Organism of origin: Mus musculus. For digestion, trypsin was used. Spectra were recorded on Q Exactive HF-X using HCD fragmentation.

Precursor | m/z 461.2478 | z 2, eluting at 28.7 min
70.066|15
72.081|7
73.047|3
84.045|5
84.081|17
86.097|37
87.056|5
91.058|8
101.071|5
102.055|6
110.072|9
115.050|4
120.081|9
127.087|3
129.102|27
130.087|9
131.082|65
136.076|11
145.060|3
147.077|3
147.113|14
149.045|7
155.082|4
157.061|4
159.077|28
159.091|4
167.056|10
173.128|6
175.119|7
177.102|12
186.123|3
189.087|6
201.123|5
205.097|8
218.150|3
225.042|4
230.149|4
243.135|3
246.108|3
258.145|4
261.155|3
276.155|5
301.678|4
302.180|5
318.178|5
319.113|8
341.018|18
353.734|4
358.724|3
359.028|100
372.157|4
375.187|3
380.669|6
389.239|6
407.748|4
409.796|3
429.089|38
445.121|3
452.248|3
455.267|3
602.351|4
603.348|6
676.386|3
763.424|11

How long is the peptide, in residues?
9 residues long.

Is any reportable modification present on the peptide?
Negative.

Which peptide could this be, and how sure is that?
SASSSLLEK
Confidence in the match: very high

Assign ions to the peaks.
147.113  y1
276.155  y2
389.239  y3
676.386  y6
763.424  y7
159.077  b2
246.108  b3
129.102  y1-H2O
130.087  y1-NH3
258.145  y2-H2O
131.082  a2
452.248  prec-H2O++
375.187  internal SSSL
84.045  imm. E-H2O
84.081  imm. K-NH3
86.097  imm. L/I
102.055  imm. E

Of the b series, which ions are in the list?
b2 and b3.

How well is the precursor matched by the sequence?
The theoretical value, m/z 461.2480, yields a relative error of -0.5 ppm.